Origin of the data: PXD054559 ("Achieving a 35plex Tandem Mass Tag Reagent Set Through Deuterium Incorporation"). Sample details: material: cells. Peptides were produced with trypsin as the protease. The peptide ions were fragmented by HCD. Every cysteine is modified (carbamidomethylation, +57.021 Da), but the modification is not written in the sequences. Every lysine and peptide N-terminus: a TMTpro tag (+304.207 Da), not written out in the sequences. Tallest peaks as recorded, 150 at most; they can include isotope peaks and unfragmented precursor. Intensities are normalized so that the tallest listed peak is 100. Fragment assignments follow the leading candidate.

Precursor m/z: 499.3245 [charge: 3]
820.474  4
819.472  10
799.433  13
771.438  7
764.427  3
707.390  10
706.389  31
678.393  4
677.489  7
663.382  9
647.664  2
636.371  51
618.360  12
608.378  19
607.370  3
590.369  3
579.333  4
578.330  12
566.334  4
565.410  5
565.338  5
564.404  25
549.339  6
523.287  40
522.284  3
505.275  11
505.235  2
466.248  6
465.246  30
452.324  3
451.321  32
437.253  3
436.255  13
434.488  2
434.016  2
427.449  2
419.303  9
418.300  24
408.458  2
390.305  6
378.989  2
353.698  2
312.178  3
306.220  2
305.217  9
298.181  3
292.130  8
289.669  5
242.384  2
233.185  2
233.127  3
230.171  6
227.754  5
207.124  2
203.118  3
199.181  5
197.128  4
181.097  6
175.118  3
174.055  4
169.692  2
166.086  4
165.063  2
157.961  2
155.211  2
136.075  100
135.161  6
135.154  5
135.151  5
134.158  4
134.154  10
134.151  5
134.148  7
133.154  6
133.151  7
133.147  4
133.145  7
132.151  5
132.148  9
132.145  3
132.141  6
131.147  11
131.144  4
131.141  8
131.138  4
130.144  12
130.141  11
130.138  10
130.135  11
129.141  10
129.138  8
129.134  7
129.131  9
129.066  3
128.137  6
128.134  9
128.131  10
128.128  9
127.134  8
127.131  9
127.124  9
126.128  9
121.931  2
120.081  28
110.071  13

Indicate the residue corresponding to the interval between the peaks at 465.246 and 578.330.
The interval measures 113.084 and matches leucine or isoleucine (L/I), residue mass 113.084.

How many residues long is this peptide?
Length: 7 residues.

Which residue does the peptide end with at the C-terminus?
It is lysine (K).

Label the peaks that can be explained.
451.321: y1 +K
564.404: y2 +L
677.489: y3 +L
465.246: b1 +C
578.330: b2 +L
706.389: b3 +Q
819.472: b4 +L
678.393: a3
305.217: intact tag
126.128: tag reporter
127.124: tag reporter
127.131: tag reporter
127.134: tag reporter
128.128: tag reporter
128.131: tag reporter
128.134: tag reporter
128.137: tag reporter
129.131: tag reporter
129.134: tag reporter
129.138: tag reporter
129.141: tag reporter
130.135: tag reporter
130.138: tag reporter
130.141: tag reporter
130.144: tag reporter
131.138: tag reporter
131.141: tag reporter
131.144: tag reporter
131.147: tag reporter
132.141: tag reporter
132.145: tag reporter
132.148: tag reporter
132.151: tag reporter
133.145: tag reporter
133.147: tag reporter
133.151: tag reporter
133.154: tag reporter
134.148: tag reporter
134.151: tag reporter
134.154: tag reporter
134.158: tag reporter
135.151: tag reporter
135.154: tag reporter
135.161: tag reporter
306.220: intact tag isotope
452.324: y1 isotope
466.248: b1 isotope
565.410: y2 isotope
579.333: b2 isotope
707.390: b3 isotope
820.474: b4 isotope

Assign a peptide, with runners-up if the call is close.
CLQLLLK
Confidence in the match: 99%